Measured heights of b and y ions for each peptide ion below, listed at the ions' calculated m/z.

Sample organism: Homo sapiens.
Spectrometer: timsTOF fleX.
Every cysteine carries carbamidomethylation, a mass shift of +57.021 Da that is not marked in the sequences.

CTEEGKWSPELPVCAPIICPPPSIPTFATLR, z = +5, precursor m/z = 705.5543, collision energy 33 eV
389.251 260 = y3;
403.232 924 = y7(2+);
460.288 52 = y4;
520.171 443 = b4;
551.816 288 = y10(2+);
600.343 490 = y11(2+);
602.751 368 = b10(2+);
607.356 302 = y5;
648.869 1000 = y12(2+);
659.293 580 = b11(2+);
707.819 495 = b12(2+);
708.404 415 = y6;
728.884 250 = y13(2+);
757.353 363 = b13(2+);
805.457 731 = y7;
837.369 321 = b14(2+);
872.887 523 = b15(2+);
890.495 255 = y16(2+);
891.367 123 = b7;
918.541 208 = y8;
921.413 231 = b16(2+);
977.956 203 = b17(2+);
978.399 349 = b8;
1075.451 340 = b9;
1102.625 203 = y10;
1114.513 118 = b19(2+);
1163.039 335 = b20(2+);
1199.678 226 = y11;
1204.494 354 = b10;
1296.731 160 = y12;
1317.578 212 = b11;
1513.699 250 = b13

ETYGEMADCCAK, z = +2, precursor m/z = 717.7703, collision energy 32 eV
218.150 17 = y2;
231.098 36 = b2;
378.181 35 = y3;
394.161 52 = b3;
451.182 92 = b4;
538.211 227 = y4;
580.225 229 = b5;
653.238 435 = y5;
711.265 111 = b6;
724.275 832 = y6;
782.303 59 = b7;
855.316 1000 = y7;
897.329 36 = b8;
984.358 200 = y8;
1041.380 463 = y9;
1057.360 15 = b9;
1204.443 170 = y10;
1217.391 8 = b10;
1288.428 11 = b11;
1305.491 9 = y11

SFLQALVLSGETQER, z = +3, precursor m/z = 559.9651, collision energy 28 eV
360.170 729 = y6(2+);
403.686 687 = y7(2+);
432.220 508 = y3;
533.268 678 = y4;
660.372 280 = b6;
662.310 729 = y5;
719.332 1000 = y6;
759.440 441 = b7;
806.364 796 = y7;
919.448 661 = y8;
1131.600 678 = y10

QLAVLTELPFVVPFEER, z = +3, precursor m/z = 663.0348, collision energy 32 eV
388.701 283 = y6(2+);
433.204 172 = y3;
525.340 236 = b5;
560.295 310 = y9(2+);
580.273 215 = y4;
626.387 192 = b6;
677.325 1000 = y5;
755.430 94 = b7;
776.394 387 = y6;
868.514 215 = b8;
875.462 370 = y7;
1022.531 175 = y8;
1112.635 77 = b10;
1119.583 391 = y9

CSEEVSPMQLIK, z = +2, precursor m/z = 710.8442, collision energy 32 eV
377.113 500 = b3;
506.155 310 = b4;
605.224 462 = b5;
692.256 335 = b6;
729.433 563 = y6;
816.465 1000 = y7;
915.533 272 = y8;
1044.576 285 = y9;
1161.491 405 = b10;
1173.618 557 = y10;
1260.650 316 = y11;
1274.576 418 = b11

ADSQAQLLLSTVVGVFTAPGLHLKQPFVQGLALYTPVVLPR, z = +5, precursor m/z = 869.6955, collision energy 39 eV
340.726 744 = y6(2+);
385.256 312 = y3;
391.250 936 = y7(2+);
402.162 336 = b4;
473.199 368 = b5;
484.324 600 = y4;
529.324 832 = y9(2+);
601.258 640 = b6;
680.445 768 = y6;
714.342 408 = b7;
781.493 616 = y7;
827.426 696 = b8;
885.519 480 = y16(2+);
940.510 960 = b9;
944.556 904 = y8;
1057.641 408 = y9;
1103.597 536 = b22(2+);
1128.589 640 = b11;
1128.678 104 = y10;
1227.658 256 = b12;
1272.247 1000 = y23(2+)

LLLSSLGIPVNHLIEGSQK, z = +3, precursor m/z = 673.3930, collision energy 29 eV
227.175 321 = b2;
340.259 429 = b3;
419.225 340 = y4;
427.292 718 = b4;
514.324 276 = b5;
548.267 545 = y5;
611.333 647 = y11(2+);
627.408 680 = b6;
661.352 603 = y6;
667.875 615 = y12(2+);
679.414 289 = b13(2+);
684.429 647 = b7;
696.386 808 = y13(2+);
752.928 1000 = y14(2+);
796.444 801 = y15(2+);
797.513 173 = b8;
839.960 769 = y16(2+);
896.502 500 = y17(2+);
1221.659 212 = y11

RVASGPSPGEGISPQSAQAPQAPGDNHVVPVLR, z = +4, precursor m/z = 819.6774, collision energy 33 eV
467.285 393 = y8(2+);
484.324 447 = y4;
554.791 399 = b12(2+);
598.307 565 = b13(2+);
601.836 393 = y11(2+);
655.352 363 = b7;
710.863 488 = b15(2+);
749.910 488 = y14(2+);
754.379 363 = b16(2+);
785.428 298 = y15(2+);
789.897 750 = b17(2+);
849.458 571 = y16(2+);
853.926 417 = b18(2+);
884.976 1000 = y17(2+);
889.445 589 = b19(2+);
928.492 435 = y18(2+);
938.469 256 = b10;
995.490 351 = b11;
1041.048 351 = y20(2+);
1084.564 310 = y21(2+);
1108.575 542 = b12;
1169.617 339 = y23(2+);
1195.607 220 = b13;
1507.750 65 = b16

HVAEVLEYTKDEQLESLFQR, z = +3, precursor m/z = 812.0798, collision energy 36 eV
237.135 785 = b2;
437.214 441 = b4;
450.246 581 = y3;
563.330 742 = y4;
650.362 677 = y5;
771.875 548 = b13(2+);
778.409 269 = b7;
779.405 677 = y6;
828.417 226 = b14(2+);
828.915 1000 = y13(2+);
892.489 699 = y7;
892.939 817 = b15(2+);
893.436 903 = y14(2+);
941.473 538 = b8;
1020.547 452 = y8;
1042.520 667 = b9;
1064.034 624 = y17(2+);
1099.552 914 = y18(2+);
1130.560 839 = b19(2+);
1149.087 570 = y19(2+);
1149.590 817 = y9;
1264.617 118 = y10;
1392.712 301 = y11

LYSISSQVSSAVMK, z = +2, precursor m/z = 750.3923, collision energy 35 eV
277.155 696 = b2;
364.187 1000 = b3;
377.222 529 = y3;
448.259 716 = y4;
477.271 863 = b4;
564.303 912 = b5;
622.323 686 = y6;
849.450 774 = y8;
878.462 216 = b8;
1023.514 657 = y10;
1136.598 510 = y11;
1223.630 657 = y12

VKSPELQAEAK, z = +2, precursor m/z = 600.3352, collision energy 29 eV
228.171 138 = b2;
315.203 153 = b3;
347.193 129 = y3;
418.230 423 = y4;
541.298 171 = b5;
546.288 72 = y5;
654.382 261 = b6;
659.372 114 = y6;
782.441 228 = b7;
788.415 174 = y7;
853.478 165 = b8;
885.468 1000 = y8;
972.500 721 = y9;
982.520 189 = b9;
1053.557 135 = b10;
1100.595 66 = y10